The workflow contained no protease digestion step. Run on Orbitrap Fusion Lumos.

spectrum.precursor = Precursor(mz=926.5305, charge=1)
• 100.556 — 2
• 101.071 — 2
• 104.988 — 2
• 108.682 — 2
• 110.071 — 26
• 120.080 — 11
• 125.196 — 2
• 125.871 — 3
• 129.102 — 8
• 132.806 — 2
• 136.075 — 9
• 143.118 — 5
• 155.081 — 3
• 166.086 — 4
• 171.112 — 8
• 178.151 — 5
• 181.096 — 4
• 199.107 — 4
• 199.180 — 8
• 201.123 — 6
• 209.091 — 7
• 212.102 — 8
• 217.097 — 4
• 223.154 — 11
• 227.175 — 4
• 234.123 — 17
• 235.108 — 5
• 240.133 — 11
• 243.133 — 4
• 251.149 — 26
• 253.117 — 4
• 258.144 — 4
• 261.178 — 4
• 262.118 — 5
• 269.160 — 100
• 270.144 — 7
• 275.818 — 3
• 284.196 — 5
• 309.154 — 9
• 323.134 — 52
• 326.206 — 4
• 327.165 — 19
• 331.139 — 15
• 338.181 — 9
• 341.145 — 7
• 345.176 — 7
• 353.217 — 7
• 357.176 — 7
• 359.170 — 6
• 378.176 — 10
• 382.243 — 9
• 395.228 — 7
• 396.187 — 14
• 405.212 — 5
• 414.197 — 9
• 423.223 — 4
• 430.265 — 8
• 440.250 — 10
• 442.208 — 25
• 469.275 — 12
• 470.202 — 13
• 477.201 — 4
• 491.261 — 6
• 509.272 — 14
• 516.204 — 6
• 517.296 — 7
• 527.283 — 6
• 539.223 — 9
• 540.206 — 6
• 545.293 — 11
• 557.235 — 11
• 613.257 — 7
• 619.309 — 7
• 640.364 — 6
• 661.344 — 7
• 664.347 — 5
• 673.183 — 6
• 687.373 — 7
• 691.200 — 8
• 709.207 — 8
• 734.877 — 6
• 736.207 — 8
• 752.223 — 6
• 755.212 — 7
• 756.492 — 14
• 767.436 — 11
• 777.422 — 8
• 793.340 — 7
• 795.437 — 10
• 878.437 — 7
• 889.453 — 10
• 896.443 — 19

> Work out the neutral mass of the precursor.
925.523 Da; that is (m/z − 1.00728) times 1.

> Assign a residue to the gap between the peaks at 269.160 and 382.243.
The gap equals 113.083 and corresponds to leucine or isoleucine (L/I), which has a residue mass of 113.084.

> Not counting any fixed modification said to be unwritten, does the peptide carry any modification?
No modifications to list.

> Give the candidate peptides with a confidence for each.
1) GLSSLSIHL | firm, 99%

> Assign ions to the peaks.
110.071: imm. H
143.118: a2
171.112: b2
251.149: y2-H2O
258.144: b3
269.160: y2
327.165: b4-H2O
338.181: SIH internal
345.176: b4
382.243: y3
440.250: b5-H2O
469.275: y4
517.296: a6
527.283: b6-H2O
545.293: b6
640.364: b7-H2O
767.436: a8
777.422: b8-H2O
795.437: b8

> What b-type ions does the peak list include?
b2, b3, b4, b6 and b8.